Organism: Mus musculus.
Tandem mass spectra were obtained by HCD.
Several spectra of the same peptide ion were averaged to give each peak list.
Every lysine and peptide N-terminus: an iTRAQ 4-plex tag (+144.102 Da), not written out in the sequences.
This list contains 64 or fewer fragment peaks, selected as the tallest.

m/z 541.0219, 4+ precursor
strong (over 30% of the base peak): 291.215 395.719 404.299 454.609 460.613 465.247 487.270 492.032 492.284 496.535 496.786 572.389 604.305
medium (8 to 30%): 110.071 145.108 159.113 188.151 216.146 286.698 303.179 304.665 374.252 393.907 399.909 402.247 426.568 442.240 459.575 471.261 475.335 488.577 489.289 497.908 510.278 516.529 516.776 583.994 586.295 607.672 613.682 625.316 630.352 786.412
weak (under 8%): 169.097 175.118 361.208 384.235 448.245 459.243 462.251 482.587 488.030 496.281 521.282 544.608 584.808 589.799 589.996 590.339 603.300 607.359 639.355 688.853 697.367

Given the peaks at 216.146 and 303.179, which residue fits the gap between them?
The residue matching the gap of 87.033 is serine (S), residue mass 87.032.

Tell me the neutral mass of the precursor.
2160.058 Da. Working: subtract the proton mass 1.00728 from the m/z, then multiply by 4.

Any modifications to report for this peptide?
The answer is yes: phosphorylation on S7 and phosphorylation on S12.

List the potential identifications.
ASVSDLS(ph)PRERS(ph)PALK [secure, 99%]

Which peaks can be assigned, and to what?
cleaved tag 145.108
internal-PA 169.097
a1 188.151
b1 216.146
y4(2+) 286.698
y1 291.215
b2 303.179
a3 374.252
b3-H2O 384.235
b3 402.247
y2 404.299
y9(3+) 426.568
y6(2+) 448.245
y3 475.335
prec-H3PO4(4+) 516.529
prec-H3PO4(4+) isotope 516.776
y4 572.389
b10-H3PO4(2+) 584.808
b5-H2O 586.295
b5 604.305
b7-H3PO4 786.412

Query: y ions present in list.
y1, y2, y3, y4, y6 and y9.

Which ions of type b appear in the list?
b1, b2, b3 and b5.